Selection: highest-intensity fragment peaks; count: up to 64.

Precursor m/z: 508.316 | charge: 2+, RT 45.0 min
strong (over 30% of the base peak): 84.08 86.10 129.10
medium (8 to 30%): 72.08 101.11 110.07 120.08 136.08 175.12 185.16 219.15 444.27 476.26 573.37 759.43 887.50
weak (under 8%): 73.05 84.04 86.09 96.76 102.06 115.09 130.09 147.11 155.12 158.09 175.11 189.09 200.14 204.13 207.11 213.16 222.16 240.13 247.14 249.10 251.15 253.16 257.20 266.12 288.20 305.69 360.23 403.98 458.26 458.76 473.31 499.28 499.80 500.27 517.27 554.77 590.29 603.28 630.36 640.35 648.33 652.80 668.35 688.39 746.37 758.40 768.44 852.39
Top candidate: KKADALTLR
ID confidence: secure
Alternatives: n/a
Cleavages seen: 6 of 8
Protein match: V-type proton ATPase subunit D (TRIADDRAFT_63587, B3RJZ5)
Explained peaks: 175.12 is y1, 288.20 is y2, 573.37 is y5, 688.39 is y6, 759.43 is y7, 444.27 is y8++, 257.20 is b2, 158.09 is y1-NH3, 101.11 is a1, 499.80 is precursor-NH3++, 84.08 is immonium K-NH3, 86.10 is immonium L/I

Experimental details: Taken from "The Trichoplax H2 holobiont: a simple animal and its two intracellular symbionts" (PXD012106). Taxonomy: Trichoplax sp. H2. FASP digestion of pooled Trichoplax (10 or 30 animals), 0.8-3 ug peptide, nanoLC 75 cm C18 column with 460 min gradient, Q Exactive Plus. Conditions of this sample: material: whole animals. Protease for the digest: trypsin. Fragmentation was carried out by HCD.